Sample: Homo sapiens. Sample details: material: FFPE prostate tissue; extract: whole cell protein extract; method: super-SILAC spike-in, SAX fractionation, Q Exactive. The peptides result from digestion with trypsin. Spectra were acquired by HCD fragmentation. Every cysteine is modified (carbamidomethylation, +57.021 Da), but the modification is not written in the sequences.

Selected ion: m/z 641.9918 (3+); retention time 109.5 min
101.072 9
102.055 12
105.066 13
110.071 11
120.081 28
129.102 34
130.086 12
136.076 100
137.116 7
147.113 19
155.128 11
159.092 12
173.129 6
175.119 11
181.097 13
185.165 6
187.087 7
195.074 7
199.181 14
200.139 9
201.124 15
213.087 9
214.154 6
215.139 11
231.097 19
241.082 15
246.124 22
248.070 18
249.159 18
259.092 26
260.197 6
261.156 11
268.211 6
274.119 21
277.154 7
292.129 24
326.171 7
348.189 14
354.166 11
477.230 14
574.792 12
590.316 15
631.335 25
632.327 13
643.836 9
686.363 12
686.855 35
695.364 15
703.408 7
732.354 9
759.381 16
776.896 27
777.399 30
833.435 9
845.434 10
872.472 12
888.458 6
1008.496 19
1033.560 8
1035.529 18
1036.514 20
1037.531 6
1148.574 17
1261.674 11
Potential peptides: {"EEIYQLN(deam)SDKIIESNK": "near certain, 99%"}
Mods: deamidation on N7 | Calculated monoisotopic mass: 1922.9473 Da | Precursor error: +3.3 ppm | Bond coverage: 11 of 15 | Protein: Alpha-methylacyl-CoA racemase (AMACR, Q9UHK6) | Protein positions: 362-377 | Observed mass: 1922.954 Da | Order not fixed by the main ion series: S8-I11
Assigned peaks: 101.072 (immonium Q); 102.055 (a1); 129.102 (y1-H2O); 130.086 (y1-NH3); 136.076 (immonium Y); 147.113 (y1); 231.097 (a2); 241.082 (b2-H2O); 249.159 (int(IY-CO)); 259.092 (b2); 261.156 (y2); 277.154 (int(IY)); 292.129 (int(YQ)); 348.189 (y3); 354.166 (b3-H2O); 477.230 (y4); 574.792 (y10 2+); 590.316 (y5); 631.335 (y11 2+); 686.363 (y6-NH3); 686.855 (y12-NH3 2+); 695.364 (y12 2+); 776.896 (y13 2+); 777.399 (y13 2+ M+1); 833.435 (y14 2+); 1033.560 (y9); 1148.574 (y10); 1261.674 (y11)